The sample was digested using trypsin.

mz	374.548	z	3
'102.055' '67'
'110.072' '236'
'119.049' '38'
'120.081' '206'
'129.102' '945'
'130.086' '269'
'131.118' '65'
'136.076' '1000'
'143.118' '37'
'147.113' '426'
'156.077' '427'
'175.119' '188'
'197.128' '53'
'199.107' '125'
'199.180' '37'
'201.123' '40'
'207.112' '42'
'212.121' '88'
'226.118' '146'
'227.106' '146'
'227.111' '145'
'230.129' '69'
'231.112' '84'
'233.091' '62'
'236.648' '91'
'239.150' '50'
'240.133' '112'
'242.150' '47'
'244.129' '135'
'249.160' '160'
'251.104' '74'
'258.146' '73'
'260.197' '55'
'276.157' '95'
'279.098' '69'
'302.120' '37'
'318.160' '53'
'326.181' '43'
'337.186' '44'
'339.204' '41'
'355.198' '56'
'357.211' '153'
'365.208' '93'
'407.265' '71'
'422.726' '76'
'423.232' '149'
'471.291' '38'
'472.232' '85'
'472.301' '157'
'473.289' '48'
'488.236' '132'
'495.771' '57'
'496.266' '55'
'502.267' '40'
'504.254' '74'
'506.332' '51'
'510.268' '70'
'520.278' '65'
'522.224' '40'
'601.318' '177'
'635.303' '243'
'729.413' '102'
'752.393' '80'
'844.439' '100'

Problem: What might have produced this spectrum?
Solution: LQKLESPVAH
Certainty: 0.99

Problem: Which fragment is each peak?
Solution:
y1: 156.077
y2: 227.111
y3: 326.181
y4: 423.232
y4(2+): 212.121
y5: 510.268
y7: 752.393
b2: 242.150
y9-H2O(2+): 495.771
y9-NH3(2+): 496.266
Imm-E: 102.055
Imm-H: 110.072
Probably mixed in: LYDKIDPEK [z=3] - y1 147.113, y2 276.157, y4 488.236, b4 520.278, y5 601.318, y6 729.413, y7 844.439